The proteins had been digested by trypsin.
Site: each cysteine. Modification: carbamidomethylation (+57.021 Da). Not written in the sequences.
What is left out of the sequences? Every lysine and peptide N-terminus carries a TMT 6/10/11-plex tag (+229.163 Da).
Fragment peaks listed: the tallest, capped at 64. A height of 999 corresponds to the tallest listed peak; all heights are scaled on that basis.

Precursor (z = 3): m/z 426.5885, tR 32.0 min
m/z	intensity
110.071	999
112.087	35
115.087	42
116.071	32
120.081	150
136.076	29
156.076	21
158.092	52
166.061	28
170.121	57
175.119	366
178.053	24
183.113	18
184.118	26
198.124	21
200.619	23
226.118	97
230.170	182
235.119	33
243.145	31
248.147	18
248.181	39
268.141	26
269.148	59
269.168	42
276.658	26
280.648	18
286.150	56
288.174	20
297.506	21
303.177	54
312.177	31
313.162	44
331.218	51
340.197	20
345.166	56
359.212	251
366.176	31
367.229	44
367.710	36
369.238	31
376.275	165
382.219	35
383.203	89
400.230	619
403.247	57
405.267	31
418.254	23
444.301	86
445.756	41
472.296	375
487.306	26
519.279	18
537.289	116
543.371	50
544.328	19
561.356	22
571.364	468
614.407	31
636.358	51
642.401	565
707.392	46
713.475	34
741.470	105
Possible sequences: {"EIVAVHPQR": 0.99}
Modified residues: only the fixed ones
Mass error: -1.4 ppm
Share of listed intensity explained: 79%
Bonds covered: 8 of 8
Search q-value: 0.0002
Annotated peaks: 110.071 imm H; 400.230 y3+; 642.401 b4+; 571.364 b3+; 472.296 b2+; 175.119 y1+; 359.212 b1+; 230.170 whole tag; 537.289 y4+; 741.470 b5+; 226.118 int. PQ; 383.203 y3-NH3+; 444.301 a2+; 269.148 y4++; 286.150 y2-NH3+; 303.177 y2+; 158.092 y1-NH3+; 636.358 y5+; 331.218 a1+; 543.371 a3+; 707.392 y6+; 112.087 imm R-NH3; 382.219 y3-H2O+; 713.475 a5+; 235.119 int. HP; 614.407 a4+; 200.619 y3++; 198.124 int. PQ-CO; 519.279 y4-H2O+